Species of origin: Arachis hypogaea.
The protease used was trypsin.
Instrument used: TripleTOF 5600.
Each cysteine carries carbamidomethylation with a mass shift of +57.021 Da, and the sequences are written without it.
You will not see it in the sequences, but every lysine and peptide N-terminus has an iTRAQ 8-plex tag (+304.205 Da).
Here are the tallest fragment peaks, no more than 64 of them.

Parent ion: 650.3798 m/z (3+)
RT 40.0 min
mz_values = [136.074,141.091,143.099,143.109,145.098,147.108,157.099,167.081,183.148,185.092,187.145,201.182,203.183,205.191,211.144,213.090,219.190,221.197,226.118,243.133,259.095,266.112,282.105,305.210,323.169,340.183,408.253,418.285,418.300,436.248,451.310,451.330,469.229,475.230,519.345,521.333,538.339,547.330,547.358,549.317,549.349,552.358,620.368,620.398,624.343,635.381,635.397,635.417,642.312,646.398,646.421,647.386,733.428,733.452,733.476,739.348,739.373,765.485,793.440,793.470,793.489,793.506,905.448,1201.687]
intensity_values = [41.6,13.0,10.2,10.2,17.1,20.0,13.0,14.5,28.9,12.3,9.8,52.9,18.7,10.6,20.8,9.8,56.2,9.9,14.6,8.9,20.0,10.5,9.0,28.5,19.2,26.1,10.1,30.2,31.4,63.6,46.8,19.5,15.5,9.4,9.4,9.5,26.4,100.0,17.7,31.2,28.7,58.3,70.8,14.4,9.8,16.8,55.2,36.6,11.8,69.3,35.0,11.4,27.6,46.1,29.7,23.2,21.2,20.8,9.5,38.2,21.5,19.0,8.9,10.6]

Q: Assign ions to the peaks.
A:
ion	m/z
y1 +K	451.31
y2 +S	538.34
y3 +P	635.40
b1 +M	436.25
b3 +IA	620.37
b4 +I	733.45
a1	408.25
a2	521.33
whole tag	305.21

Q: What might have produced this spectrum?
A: MIAIPLEELPSK
Reliability: very strong

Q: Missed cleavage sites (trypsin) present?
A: None present.